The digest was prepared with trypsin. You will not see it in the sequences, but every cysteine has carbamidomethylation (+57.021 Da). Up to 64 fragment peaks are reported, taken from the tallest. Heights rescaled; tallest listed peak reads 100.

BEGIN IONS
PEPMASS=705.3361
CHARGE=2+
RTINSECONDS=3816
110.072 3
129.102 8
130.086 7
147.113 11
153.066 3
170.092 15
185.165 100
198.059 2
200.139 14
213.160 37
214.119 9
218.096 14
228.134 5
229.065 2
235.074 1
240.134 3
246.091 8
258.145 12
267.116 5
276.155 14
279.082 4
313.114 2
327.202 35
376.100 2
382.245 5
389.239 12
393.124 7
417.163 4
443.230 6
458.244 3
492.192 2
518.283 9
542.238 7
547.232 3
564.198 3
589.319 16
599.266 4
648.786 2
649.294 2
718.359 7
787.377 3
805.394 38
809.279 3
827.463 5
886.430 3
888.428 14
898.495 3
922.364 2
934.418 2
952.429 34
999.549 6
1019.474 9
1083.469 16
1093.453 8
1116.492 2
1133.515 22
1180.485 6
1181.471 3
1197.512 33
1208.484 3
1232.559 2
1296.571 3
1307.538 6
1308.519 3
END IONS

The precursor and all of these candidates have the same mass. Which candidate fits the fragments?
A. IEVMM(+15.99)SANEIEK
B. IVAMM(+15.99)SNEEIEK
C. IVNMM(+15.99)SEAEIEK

(C)

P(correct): 99%
Ions assigned:
147.113 → y1
276.155 → y2
389.239 → y3
518.283 → y4
589.319 → y5
718.359 → y6
805.394 → y7
952.429 → y8
1083.469 → y9
542.238 → y9^2+
1197.512 → y10
1296.571 → y11
213.160 → b2
327.202 → b3
458.244 → b4
129.102 → y1-18
130.086 → y1-17
258.145 → y2-18
787.377 → y7-18
888.428 → y8-64
934.418 → y8-18
1019.474 → y9-64
1133.515 → y10-64
1180.485 → y10-17
185.165 → a2
214.119 → internal-VN
218.096 → internal-NM-28
235.074 → internal-M(+15.99)S
246.091 → internal-NM
279.082 → internal-MM(+15.99)
393.124 → internal-NMM(+15.99)
417.163 → internal-SEAE
492.192 → internal-VNMM(+15.99)